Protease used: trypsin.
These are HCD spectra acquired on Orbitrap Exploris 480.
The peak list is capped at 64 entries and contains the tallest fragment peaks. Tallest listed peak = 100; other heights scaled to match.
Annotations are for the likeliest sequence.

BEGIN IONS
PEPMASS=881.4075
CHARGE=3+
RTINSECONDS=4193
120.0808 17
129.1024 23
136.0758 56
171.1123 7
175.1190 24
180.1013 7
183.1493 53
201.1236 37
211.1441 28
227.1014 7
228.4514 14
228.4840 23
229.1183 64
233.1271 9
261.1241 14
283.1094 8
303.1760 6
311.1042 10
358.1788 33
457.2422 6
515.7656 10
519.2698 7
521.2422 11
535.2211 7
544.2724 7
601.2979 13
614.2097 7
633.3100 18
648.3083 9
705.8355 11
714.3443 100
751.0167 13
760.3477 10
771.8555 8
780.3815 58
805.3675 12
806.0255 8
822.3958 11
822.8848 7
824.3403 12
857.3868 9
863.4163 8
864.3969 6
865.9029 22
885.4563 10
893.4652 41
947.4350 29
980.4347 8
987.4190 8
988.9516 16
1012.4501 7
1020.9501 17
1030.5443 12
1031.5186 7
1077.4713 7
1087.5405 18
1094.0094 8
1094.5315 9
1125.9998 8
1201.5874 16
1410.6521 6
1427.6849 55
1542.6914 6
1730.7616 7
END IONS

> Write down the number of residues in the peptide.
Number of residues: 22.

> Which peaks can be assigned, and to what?
- 120.0808: F immonium
- 136.0758: Y immonium
- 175.1190: y1+
- 183.1493: int(PI-CO)
- 201.1236: a2+
- 211.1441: int(PI)
- 227.1014: int(PE)
- 229.1183: b2+
- 233.1271: int(YP-CO)
- 261.1241: int(YP)
- 283.1094: int(M[Oxidation]Y-CO)
- 303.1760: y2+
- 311.1042: int(M[Oxidation]Y)
- 358.1788: int(PIM[Oxidation])
- 515.7656: y8++
- 519.2698: y4+
- 521.2422: int(YPIM[Oxidation])
- 535.2211: int(PENGH)
- 544.2724: y9++
- 601.2979: y10++
- 633.3100: y5+
- 648.3083: int(PENGHI)
- 705.8355: y12-NH3++
- 714.3443: y12++
- 751.0167: y19+++
- 771.8555: y13++
- 780.3815: y6+
- 805.3675: y20+++
- 822.3958: y14++
- 857.3868: y15-NH3++
- 865.9029: y15++
- 893.4652: y7+
- 947.4350: y16++
- 988.9516: y17-CH4SO++
- 1012.4501: y17-NH3++
- 1020.9501: y17++
- 1030.5443: y8+
- 1077.4713: y18++
- 1087.5405: y9+
- 1094.0094: y19-CH4SO++
- 1125.9998: y19++
- 1201.5874: y10+
- 1410.6521: y12-NH3+
- 1427.6849: y12+
- 1542.6914: y13+
- 1730.7616: y15+

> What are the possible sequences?
* VEYPIM[Oxidation]YSTDPENGHIFNCIQR (prob. 99%)